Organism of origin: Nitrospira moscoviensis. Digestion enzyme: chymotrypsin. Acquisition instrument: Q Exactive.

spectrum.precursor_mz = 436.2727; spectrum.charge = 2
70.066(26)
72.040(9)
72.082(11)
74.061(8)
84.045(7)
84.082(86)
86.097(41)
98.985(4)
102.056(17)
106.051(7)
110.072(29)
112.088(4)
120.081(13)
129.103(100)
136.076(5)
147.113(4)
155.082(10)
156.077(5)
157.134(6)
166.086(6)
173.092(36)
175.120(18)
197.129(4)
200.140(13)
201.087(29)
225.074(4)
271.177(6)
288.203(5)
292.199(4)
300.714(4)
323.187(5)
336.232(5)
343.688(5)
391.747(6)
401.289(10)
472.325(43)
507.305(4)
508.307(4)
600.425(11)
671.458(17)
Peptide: AEAKAILR
How sure: 0.99
Formula: C38H70N12O11
Calculated monoisotopic mass: 870.5287 Da
Intensity explained: 55%
Bond coverage: 6 of 7
Protein: Large ribosomal subunit protein uL22 (rplV, A0A0K2G9U8)
Location: 2-9
Termini: one end was not made by the enzyme
Order not fixed by the main ion series: A1-E2
Peak assignments: 84.045: immonium E-H2O, 84.082: immonium K-NH3, 86.097: immonium L/I, 102.056: immonium E, 112.088: immonium R-NH3, 173.092: a2, 175.120: y1, 201.087: b2, 271.177: y2-NH3, 288.203: y2, 292.199: y5-NH3++, 300.714: y5++, 336.232: y6++, 391.747: y7-H2O++, 401.289: y3, 472.325: y4, 600.425: y5, 671.458: y6